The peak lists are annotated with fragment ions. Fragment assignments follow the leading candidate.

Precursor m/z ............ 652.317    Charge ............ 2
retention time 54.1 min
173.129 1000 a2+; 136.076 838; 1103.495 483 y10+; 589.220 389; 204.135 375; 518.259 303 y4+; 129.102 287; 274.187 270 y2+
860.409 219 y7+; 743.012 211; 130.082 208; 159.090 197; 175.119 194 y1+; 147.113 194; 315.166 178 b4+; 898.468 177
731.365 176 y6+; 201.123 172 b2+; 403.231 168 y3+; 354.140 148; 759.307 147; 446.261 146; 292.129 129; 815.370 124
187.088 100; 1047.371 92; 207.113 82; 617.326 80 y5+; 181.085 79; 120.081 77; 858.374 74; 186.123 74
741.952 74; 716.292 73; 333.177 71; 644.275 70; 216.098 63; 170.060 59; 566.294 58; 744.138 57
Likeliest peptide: SLGGEENVDEVR (good)
PTMs: none
Monoisotopic mass: 1302.6052 Da
Explained intensity: 41%
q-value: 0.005

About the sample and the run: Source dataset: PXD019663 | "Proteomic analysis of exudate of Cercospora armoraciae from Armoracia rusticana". Biological source: Cercospora armoraciae. Recorded for this sample: material: hyphal exudate droplets; medium: potato dextrose agar; time: 20 days growth. Protease: trypsin. The mass spectrometer was Orbitrap Fusion Lumos.